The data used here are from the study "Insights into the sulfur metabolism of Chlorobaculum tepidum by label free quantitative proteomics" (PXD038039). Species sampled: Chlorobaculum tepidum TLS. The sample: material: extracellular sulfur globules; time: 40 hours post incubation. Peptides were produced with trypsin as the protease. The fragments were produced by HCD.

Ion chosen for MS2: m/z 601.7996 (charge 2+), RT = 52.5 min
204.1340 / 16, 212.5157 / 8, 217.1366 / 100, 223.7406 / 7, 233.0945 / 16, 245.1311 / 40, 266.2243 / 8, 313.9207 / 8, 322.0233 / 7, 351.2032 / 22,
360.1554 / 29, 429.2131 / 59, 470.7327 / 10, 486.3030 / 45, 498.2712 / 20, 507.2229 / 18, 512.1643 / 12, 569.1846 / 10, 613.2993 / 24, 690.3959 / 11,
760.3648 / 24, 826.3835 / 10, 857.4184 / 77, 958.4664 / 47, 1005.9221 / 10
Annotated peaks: 204.1340 = y2 +GK, 351.2032 = y3 +F, 498.2712 = y4 +F, 613.2993 = y5 +D, 760.3648 = y6 +F, 857.4184 = y7 +P, 429.2131 = y7++, 958.4664 = y8 +T, 245.1311 = b2 +IM, 470.7327 = y8-H2O++, 217.1366 = a2, 233.0945 = int. MT, 360.1554 = int. PFD, 507.2229 = int. PFDF
ID: IMTPFDFFGK
ID confidence: 99%
Mods: none
Theoretical neutral mass: 1201.5842 Da
Precursor mass error: +0.4 ppm
Intensity explained: 79%
Bonds covered: 7 of 9
From protein: Serine protease (CT1447, Q8KCH4)
Protein positions: 94-103
Organism: Chlorobaculum tepidum
Order taken from the database: I1-M2, G9-K10